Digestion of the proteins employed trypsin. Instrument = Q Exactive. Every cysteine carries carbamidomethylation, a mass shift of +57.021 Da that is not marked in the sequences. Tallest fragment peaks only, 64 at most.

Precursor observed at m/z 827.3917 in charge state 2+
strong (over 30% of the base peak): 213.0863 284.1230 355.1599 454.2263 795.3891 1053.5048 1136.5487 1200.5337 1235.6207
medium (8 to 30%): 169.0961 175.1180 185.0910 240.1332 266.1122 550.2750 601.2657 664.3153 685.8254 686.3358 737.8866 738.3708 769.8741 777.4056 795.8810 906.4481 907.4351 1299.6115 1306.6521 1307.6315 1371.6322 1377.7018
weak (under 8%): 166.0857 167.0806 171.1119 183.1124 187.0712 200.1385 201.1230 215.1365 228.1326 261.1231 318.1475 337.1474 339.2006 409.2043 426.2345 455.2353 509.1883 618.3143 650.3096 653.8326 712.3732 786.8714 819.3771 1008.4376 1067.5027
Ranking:
1) DPAAVM[Oxidation]FEINSCRK (secure)
Molecular formula: C69H112N20O23S2
Monoisotopic mass: 1652.7651 Da
Explained intensity: 79%
Explained peaks: 355.16 (b4), 284.12 (b3), 1136.55 (y9-CH4SO), 1053.50 (y8), 454.23 (b5), 1200.53 (y9), 213.09 (b2), 795.39 (p-CH4SO++), 1235.62 (y10-CH4SO), 777.41 (y6), 769.87 (y13++), 185.09 (a2), 1299.61 (y10), 664.32 (y5), 240.13 (internal PAA), 1306.65 (y11-CH4SO), 906.45 (y7), 601.27 (b6), 266.11 (b3-H2O), 169.10 (internal PA), 685.83 (y11++), 550.28 (y4), 650.31 (y10++), 426.23 (a5), 339.20 (internal PAAV), 171.11 (internal AV), 200.14 (internal IN-CO), 653.83 (y11-CH4SO++), 618.31 (y10-CH4SO++), 337.15 (b4-H2O), 318.15 (internal AVM[Oxidation]), 228.13 (internal IN)